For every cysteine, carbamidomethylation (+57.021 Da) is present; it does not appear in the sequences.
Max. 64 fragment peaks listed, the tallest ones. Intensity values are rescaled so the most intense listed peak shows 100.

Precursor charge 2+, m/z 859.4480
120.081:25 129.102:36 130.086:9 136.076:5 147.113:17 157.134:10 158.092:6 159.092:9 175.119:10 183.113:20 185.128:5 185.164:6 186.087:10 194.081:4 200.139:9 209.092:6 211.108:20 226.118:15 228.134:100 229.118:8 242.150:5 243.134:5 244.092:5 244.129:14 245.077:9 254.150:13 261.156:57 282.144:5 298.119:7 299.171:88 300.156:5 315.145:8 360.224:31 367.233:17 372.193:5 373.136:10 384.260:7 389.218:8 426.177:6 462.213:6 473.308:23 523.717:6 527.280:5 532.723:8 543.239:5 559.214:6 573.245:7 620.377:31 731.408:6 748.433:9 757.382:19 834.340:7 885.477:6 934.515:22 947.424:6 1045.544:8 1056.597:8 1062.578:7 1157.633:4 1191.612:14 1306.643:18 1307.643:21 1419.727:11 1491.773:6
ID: LNALDEQWQFLVNK
P(correct): 0.99
Bond coverage: 12 of 13 | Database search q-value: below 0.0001 | Precursor neutral mass: 1716.881 Da
Fragment ions: 120.08 [immonium F], 129.10 [y1-H2O], 130.09 [y1-NH3], 147.11 [y1], 157.13 [internal AL-CO], 158.09 [internal NA-CO], 159.09 [immonium W], 185.13 [internal AL], 186.09 [internal NA], 200.14 [a2], 211.11 [b2-NH3], 228.13 [b2], 229.12 [internal LD], 244.13 [y2-NH3], 245.08 [internal DE], 261.16 [y2], 282.14 [b3-NH3], 299.17 [b3], 300.16 [internal ALD], 315.15 [internal QW], 360.22 [y3], 373.14 [internal DEQ], 389.22 [internal QFL], 462.21 [internal WQF], 473.31 [y4], 527.28 [b5], 559.21 [internal DEQW], 620.38 [y5], 731.41 [y6-NH3], 748.43 [y6], 934.52 [y7], 1045.54 [y8-NH3], 1062.58 [y8], 1191.61 [y9], 1306.64 [y10], 1307.64 [y10 iso1], 1419.73 [y11]

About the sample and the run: Species: Dicentrarchus labrax. Recorded for this sample: material: liver; time: 85 days of feeding. Digestion enzyme: trypsin. The experiment used Q Exactive as its mass spectrometer.